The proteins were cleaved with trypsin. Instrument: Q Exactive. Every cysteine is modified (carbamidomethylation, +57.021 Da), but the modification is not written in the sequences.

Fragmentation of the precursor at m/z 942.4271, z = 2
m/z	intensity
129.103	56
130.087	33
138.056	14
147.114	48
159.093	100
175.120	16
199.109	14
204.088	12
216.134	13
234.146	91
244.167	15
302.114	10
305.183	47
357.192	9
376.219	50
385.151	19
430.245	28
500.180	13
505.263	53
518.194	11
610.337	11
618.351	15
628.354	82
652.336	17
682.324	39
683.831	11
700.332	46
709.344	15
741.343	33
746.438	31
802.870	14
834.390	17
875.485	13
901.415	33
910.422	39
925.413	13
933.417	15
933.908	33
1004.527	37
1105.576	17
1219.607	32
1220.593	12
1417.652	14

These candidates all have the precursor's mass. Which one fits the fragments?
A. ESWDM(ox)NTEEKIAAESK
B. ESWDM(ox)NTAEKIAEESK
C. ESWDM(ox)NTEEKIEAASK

(C)

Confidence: very strong
Marked peaks: y1+ = 147.114, y2+ = 234.146, y3+ = 305.183, y4+ = 376.219, y5+ = 505.263, y6+ = 618.351, y7+ = 746.438, y8+ = 875.485, y9+ = 1004.527, y10+ = 1105.576, y11+ = 1219.607, y12++ = 683.831, y13++ = 741.343, y14++ = 834.390, b4+ = 518.194, y1-H2O+ = 129.103, y1-NH3+ = 130.087, y2-H2O+ = 216.134, y13-CH4SO++ = 709.344, b3-H2O+ = 385.151, b4-H2O+ = 500.180, prec-CH4SO++ = 910.422, prec-H2O++ = 933.417, prec-NH3++ = 933.908, int WD = 302.114, Imm-W = 159.093